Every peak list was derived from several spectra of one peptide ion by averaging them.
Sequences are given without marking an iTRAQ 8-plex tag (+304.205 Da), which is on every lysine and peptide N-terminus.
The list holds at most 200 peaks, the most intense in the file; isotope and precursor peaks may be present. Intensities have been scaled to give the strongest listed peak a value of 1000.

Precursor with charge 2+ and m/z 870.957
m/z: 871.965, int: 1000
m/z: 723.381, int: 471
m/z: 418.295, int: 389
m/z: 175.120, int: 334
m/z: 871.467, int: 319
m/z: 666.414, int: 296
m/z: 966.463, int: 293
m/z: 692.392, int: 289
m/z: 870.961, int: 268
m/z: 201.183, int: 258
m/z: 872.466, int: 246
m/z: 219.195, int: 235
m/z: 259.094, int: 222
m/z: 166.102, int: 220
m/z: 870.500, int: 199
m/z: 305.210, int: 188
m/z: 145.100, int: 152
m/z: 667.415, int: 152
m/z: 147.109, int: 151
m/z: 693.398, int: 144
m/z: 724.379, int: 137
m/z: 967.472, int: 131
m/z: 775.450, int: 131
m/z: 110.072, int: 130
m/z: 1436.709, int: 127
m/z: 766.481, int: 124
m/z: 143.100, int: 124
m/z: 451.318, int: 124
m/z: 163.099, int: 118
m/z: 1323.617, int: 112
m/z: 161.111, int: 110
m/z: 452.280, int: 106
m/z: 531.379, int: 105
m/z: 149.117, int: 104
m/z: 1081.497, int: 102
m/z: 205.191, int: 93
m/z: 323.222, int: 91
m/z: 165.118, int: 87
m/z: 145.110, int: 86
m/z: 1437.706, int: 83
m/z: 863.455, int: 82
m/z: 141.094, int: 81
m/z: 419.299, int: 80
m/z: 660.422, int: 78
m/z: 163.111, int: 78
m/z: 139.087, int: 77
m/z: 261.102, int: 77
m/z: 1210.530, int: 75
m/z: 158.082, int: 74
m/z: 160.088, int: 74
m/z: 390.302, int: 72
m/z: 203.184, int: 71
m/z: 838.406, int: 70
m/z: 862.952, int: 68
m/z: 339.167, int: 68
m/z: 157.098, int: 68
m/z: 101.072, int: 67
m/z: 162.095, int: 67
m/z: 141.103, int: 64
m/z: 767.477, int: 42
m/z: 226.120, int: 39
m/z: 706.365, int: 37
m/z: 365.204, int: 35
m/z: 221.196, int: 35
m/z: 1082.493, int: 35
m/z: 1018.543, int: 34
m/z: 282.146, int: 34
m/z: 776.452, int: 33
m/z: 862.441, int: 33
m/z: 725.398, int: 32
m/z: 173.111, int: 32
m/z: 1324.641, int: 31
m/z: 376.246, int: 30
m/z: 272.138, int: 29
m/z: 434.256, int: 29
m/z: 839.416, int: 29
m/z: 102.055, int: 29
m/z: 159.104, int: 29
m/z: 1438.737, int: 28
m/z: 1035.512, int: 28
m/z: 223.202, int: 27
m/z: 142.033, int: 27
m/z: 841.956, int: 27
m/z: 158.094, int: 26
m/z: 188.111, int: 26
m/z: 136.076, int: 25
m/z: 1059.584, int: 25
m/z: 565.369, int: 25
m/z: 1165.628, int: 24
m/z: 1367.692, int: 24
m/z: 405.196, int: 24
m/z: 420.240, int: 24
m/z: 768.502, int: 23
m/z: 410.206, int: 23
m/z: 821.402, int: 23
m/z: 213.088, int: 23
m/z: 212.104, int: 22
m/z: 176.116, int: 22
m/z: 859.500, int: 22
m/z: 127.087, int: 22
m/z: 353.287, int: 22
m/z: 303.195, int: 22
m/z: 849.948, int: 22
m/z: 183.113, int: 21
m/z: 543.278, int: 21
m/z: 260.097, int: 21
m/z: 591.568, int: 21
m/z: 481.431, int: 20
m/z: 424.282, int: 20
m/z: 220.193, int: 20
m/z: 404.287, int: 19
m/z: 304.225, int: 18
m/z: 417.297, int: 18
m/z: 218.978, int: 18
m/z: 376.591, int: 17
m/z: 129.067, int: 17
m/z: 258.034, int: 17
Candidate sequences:
- LLEN(deam)GAN(deam)TSFVNR, 99%
Theoretical neutral mass: 1739.8997 Da; Intensity explained: 33%; Cleavages seen: 7 of 12; Protein: Bifunctional protein PutA (putA, P09546); Order not fixed by the main ion series: G5-A6, T8-N12
Interpreted peaks: y1 175.12, y6 723.38, y7 838.41, y9 966.46, y10 1081.50, y11 1210.53, y12 1323.62, b1 418.30, b2 531.38, b3 660.42, b4 775.45, b7 1018.54, y1-NH3 158.09, y2-NH3 272.14, a1 390.30, prec-NH3++ 862.44, prec++ 870.96, immonium E 102.06, cleaved tag 305.21, b1 isotope 419.30, y6 isotope 724.38, b4 isotope 776.45, y7 isotope 839.42, prec++ isotope 871.47, y9 isotope 967.47, y10 isotope 1082.49, y12 isotope 1324.64

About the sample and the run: Organism of origin: Escherichia coli. The experiment used HCD for fragmentation.